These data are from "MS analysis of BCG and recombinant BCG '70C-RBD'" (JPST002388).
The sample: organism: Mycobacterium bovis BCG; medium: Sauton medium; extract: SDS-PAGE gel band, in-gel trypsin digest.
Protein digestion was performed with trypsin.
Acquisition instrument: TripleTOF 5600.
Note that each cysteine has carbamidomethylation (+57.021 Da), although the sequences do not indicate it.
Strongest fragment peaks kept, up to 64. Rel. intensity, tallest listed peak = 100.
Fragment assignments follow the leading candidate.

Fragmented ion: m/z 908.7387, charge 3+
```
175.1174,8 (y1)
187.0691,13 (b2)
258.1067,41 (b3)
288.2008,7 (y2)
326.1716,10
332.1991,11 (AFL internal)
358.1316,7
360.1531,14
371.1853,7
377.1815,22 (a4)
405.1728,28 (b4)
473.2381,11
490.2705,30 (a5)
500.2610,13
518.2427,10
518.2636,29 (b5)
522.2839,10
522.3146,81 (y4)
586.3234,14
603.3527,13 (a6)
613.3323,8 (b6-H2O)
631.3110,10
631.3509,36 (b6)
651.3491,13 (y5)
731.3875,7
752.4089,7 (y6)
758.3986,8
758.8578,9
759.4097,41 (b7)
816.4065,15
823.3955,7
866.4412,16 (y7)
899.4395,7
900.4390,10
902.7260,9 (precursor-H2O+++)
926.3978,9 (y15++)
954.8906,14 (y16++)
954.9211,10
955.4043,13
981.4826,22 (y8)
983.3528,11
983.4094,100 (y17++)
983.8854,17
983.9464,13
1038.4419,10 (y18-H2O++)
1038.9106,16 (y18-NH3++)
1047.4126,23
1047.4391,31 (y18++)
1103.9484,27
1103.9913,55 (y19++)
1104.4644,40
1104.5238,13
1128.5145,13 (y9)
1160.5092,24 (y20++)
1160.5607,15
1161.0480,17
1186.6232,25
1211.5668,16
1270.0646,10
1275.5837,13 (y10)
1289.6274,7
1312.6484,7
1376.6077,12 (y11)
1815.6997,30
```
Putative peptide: GEAFLLQGGDCAETFM(ox)DNTEPHIR, 99%
Modifications: oxidation on M16; Chemical formula: C115H174N32O41S2; Intensity explained: 61%; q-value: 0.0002; Stretches of unproven order: G1-E2, D10-E13, P21-H22